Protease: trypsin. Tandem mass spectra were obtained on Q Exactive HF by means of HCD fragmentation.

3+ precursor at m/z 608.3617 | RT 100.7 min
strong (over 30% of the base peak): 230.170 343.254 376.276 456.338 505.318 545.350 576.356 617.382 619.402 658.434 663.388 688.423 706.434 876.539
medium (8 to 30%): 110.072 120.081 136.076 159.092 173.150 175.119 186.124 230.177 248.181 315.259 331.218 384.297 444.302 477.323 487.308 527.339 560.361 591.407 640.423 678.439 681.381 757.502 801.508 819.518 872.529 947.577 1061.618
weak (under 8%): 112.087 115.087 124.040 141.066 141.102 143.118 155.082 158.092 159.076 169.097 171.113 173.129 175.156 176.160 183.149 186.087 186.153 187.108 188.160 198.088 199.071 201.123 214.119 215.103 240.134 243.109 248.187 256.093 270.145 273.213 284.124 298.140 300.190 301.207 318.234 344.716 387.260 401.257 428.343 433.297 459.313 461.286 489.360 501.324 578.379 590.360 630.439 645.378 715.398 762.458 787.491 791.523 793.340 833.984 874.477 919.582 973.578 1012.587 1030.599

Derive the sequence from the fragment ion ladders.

Precursor neutral mass is 1822.063 Da (m/z 608.3617, charge state 3+).

y series, C-terminal residue first, counted from water plus a proton (19.018):
y1 376.276: +357.258 = K(+229.16)
y2 505.318: +129.042 = E
y3 576.356: +71.038 = A
y4 663.388: +87.032 = S
y5 762.458: +99.070 = V
End of the y ladder to MH+: 1060.61 = an open gap

b series, read from the N-terminus, beginning at a proton (1.007):
b1 343.254: +342.247 = L/I with the terminal +229.16
b2 456.338: +113.084 = L/I
b3 619.402: +163.064 = Y
b4 706.434: +87.032 = S
b5 819.518: +113.084 = L/I
b6 876.539: +57.021 = G
b7 947.577: +71.038 = A
b8 1061.618: +114.041 = N

(tmt)-LLYSIGANVSAEK(tmt) matches; calculated mass 1822.061 Da. The masses do not tell L from I, so that choice is not read from the ladders.

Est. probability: 99%
Peaks accounted for:
- intact tag, 230.170
- b4, 706.434
- y1, 376.276
- y4, 663.388
- b2, 456.338
- b3, 619.402
- b6, 876.539
- b4-H2O, 688.423
- b1, 343.254
- y3, 576.356
- y2, 505.318
- immonium Y, 136.076
- a1, 315.259
- b5, 819.518
- b7, 947.577
- b8, 1061.618
- int. NV-CO, 186.124
- y2-H2O, 487.308
- b5-H2O, 801.508
- a4, 678.439
- a3, 591.407
- int. GAN, 243.109
- a5, 791.523
- int. AN, 186.087
- int. IG, 171.113
- y5, 762.458
- y4-H2O, 645.378
- int. SA, 159.076
- a2, 428.343
- int. VS-H2O, 169.097
- int. NV, 214.119
- int. IG-CO, 143.118
- int. SI, 201.123
- int. SI-CO, 173.129
- int. AN-CO, 158.092
- int. VS, 187.108
- int. SA-H2O, 141.066
- a7, 919.582